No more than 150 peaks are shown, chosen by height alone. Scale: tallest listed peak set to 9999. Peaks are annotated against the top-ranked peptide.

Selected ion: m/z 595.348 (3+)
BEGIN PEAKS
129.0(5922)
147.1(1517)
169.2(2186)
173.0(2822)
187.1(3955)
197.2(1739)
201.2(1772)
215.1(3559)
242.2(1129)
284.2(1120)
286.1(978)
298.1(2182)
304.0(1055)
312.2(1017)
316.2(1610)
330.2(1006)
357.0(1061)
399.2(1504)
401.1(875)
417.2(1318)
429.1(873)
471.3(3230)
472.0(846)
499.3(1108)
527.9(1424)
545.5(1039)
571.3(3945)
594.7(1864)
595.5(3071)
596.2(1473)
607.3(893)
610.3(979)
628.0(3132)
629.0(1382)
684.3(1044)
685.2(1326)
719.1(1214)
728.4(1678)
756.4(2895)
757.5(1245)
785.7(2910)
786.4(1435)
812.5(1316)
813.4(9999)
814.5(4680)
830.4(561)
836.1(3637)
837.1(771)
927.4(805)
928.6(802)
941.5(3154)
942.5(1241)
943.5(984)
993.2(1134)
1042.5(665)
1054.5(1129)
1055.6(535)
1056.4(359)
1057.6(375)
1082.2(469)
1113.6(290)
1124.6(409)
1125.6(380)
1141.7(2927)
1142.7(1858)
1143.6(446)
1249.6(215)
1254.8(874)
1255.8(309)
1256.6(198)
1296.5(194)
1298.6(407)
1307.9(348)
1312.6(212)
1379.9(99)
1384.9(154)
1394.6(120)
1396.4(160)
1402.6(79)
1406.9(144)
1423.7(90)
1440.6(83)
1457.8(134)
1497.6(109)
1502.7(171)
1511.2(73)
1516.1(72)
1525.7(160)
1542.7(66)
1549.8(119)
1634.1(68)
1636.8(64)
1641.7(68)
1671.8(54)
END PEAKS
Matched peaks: y(3)++ +IGR 173.0, y(5) +SI 545.5, y(7) +PN 756.4, y(8) +G 813.4, y(9) +K 941.5, y(9)++ 471.3, y(10) +L 1054.5, y(10)++ 527.9, y(11) +S 1141.7, y(11)++ 571.3, y(12) +I 1254.8, y(12)++ 628.0, y(13)++ +L 684.3, y(14)++ +S 728.4, y(15)++ +D 785.7, y(16)++ +T 836.1, b(2) +IT 215.1, b(4) +DS 417.2, y(11)-NH3 1124.6, y(14)-H2O++ 719.1, b(3)-H2O 312.2, b(4)-H2O 399.2, a(2) 187.1, b(3) or y(6)++ 330.2, y(7) isotope 757.5, y(8) isotope 814.5, y(9) isotope 942.5, y(10) isotope 1055.6, y(11) isotope 1142.7, y(12) isotope 1255.8
Putative IDs:
1. ITDSLISLKGPNSIIGR (prob. 99%)
Monoisotopic mass: 1783.0203 Da
Share of listed intensity explained: 58%
Bonds covered: 12 of 16
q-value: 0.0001
Observed mass: 1783.022 Da
Order taken from the database: P11-N12, S13-I14, I15-R17

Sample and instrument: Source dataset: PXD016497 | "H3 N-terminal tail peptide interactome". The sample comes from Xenopus laevis. The sample: material: egg extract; extract: biotinylated H3.3 N-terminal tail peptide pull-down, streptavidin beads. Protein digestion was performed with trypsin. MS/MS on Orbitrap Fusion, fragmentation by HCD. Fragment tolerance: 0.5 m/z.